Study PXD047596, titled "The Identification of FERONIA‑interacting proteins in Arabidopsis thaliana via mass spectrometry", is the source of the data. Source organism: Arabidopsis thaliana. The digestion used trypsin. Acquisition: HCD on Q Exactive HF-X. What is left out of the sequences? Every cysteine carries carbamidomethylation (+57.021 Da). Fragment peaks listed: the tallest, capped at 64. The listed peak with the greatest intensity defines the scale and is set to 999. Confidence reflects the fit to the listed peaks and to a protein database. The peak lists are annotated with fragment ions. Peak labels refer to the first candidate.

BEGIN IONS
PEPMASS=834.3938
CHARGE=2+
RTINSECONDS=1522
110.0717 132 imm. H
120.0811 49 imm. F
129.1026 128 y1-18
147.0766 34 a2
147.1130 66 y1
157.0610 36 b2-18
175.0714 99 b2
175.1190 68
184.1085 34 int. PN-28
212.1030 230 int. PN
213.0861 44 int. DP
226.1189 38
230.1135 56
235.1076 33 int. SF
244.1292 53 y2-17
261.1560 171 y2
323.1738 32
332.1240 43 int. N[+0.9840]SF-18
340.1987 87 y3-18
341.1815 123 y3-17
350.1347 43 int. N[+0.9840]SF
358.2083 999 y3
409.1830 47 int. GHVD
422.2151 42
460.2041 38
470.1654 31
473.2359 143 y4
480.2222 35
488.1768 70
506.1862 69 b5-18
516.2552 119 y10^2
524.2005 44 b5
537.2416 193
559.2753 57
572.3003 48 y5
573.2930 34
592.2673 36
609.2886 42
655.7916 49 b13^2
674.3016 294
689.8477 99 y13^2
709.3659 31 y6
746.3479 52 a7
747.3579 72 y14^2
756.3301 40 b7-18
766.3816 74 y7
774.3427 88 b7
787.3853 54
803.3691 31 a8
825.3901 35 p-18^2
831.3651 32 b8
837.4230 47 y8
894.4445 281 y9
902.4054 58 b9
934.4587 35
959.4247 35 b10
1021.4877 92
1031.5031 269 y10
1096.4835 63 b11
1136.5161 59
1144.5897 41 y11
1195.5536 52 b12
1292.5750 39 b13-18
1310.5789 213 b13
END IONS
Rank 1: SSN[+0.9840]SFIHGAGHVDPNK
Conf.: very strong, 99%
Also possible: none found
Calculated monoisotopic mass: 1666.7699 Da
Mass error: +1.9 ppm
Matched intensity: 78%
Bonds covered: 13 of 15
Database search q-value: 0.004
Observed mass: 1666.773 Da